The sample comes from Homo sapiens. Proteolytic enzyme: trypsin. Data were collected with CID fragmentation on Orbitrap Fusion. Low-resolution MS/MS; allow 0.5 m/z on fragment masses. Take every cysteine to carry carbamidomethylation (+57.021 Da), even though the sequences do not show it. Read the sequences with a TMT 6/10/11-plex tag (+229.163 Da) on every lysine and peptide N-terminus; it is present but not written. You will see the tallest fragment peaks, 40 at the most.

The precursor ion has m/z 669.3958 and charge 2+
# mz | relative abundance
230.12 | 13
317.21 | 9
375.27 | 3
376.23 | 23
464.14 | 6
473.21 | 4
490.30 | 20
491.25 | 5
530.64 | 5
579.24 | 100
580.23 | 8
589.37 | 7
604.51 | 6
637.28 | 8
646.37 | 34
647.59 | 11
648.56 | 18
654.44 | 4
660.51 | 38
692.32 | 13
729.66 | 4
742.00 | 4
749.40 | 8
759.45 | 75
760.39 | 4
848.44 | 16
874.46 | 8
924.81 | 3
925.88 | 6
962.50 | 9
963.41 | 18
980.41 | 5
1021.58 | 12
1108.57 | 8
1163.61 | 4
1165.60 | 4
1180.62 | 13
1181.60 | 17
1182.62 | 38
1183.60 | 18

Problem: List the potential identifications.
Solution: SFDIGVNK - 99%

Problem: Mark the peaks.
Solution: b1 at 317.21; y1 at 376.23; b2 at 464.14; y2-NH3 at 473.21; y2 at 490.30; y2+i at 491.25; b3 at 579.24; b3+i at 580.23; y3 at 589.37; y4 at 646.37; prec-H2O²⁺ at 660.51; b4 at 692.32; b5 at 749.40; y5 at 759.45; y5+i at 760.39; b6 at 848.44; y6 at 874.46; b7 at 962.50; y7 at 1021.58

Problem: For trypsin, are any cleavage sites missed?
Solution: No.

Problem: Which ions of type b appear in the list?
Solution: b1, b2, b3, b4, b5, b6 and b7.

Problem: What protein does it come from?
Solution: Glycerophosphocholine cholinephosphodiesterase ENPP6 (ENPP6, Q6UWR7), residues 102 to 109.